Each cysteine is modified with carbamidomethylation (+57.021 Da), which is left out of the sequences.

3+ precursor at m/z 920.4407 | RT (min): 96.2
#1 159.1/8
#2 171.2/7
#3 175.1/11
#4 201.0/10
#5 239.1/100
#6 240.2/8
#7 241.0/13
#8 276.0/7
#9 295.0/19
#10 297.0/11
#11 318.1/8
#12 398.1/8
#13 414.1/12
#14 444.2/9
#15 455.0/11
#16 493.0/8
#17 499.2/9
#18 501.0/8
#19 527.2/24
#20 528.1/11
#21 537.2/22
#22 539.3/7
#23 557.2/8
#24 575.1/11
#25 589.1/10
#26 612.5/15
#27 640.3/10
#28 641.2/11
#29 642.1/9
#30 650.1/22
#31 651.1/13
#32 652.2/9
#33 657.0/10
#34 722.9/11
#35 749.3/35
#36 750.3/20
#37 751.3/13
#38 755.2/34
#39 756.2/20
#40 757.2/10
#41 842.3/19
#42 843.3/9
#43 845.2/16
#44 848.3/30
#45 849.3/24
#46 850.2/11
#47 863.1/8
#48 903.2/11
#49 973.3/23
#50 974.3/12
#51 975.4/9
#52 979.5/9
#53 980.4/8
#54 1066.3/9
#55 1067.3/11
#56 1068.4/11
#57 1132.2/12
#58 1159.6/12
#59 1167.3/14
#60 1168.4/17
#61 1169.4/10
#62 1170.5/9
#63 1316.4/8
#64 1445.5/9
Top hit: RQEIIDSMGENN(+0.98)GFTSMVVLCTTR
P(correct): 0.70
Not ruled out: RQEIIDSMGEN(+0.98)NGFTSMVVLCTTR, probability 0.10; RQEIIDSMGENNGFTSMVVLCTTR selected as M+1, probability 0.05
From protein: Putative major head protein (ORF122, F1D1E5)
Protein positions: 188-211
Peak assignments under the best match:
mz,ion
175.1,y1
276.0,y2
537.2,y4
650.1,y5
749.3,y6
848.3,y7
979.5,y8
1066.3,y9
1167.3,y10
414.1,b3
527.2,b4
640.3,b5
755.2,b6
842.3,b7
973.3,b8
1159.6,b10
1445.5,b13
499.2,a4
528.1,b4+i
750.3,y6+i
756.2,b6+i
843.3,b7+i
974.3,b8+i

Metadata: Organisms in this study: Vibrio cholerae O1 biovar El Tor str. N16961 and Vibrio phage ICP1_2006_E. The sample: strain: ICP1_2006_Dha_E deltaCRISPR deltacas2-3; material: purified ICP1 virions; genotype: PLE-negative host; treatment: infection with ICP1_2006_Dha_E deltaCRISPR deltacas2-3 at MOI 2.5. Protease used: trypsin. MS/MS on Orbitrap Fusion Lumos, fragmentation by HCD. Fragment m/z values are accurate only to about 0.5.